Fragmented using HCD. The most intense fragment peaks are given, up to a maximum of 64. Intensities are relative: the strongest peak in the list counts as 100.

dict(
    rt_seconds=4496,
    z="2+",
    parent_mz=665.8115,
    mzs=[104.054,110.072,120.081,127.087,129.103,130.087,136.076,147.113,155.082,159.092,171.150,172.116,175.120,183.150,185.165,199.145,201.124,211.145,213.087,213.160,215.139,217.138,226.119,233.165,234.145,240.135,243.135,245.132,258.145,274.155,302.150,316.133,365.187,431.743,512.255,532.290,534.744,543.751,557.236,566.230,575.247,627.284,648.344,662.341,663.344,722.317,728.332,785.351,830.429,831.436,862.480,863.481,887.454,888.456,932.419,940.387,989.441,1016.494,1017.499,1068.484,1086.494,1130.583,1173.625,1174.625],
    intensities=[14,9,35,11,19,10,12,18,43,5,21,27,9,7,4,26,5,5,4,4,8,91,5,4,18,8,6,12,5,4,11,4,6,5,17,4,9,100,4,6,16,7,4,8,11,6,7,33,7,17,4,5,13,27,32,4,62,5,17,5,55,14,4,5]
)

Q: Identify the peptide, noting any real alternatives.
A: MIPGFGTDFMSK
How sure: 99%
Other candidates: none close

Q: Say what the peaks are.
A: 147.113 = y1 | 234.145 = y2 | 365.187 = y3 | 512.255 = y4 | 627.284 = y5 | 728.332 = y6 | 785.351 = y7 | 932.419 = y8 | 989.441 = y9 | 1086.494 = y10 | 543.751 = y10 2+ | 245.132 = b2 | 129.103 = y1-H2O | 130.087 = y1-NH3 | 1068.484 = y10-H2O | 534.744 = y10-H2O 2+ | 217.138 = a2 | 127.087 = internal-PG-CO | 155.082 = internal-PG | 183.150 = internal-IP-CO | 211.145 = internal-IP | 302.150 = internal-PGF | 575.247 = internal-PGFGTD | 104.054 = imm. M | 120.081 = imm. F

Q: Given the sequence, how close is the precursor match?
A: Computed m/z 665.8121, giving -1.0 ppm error.

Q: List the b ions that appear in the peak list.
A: b2.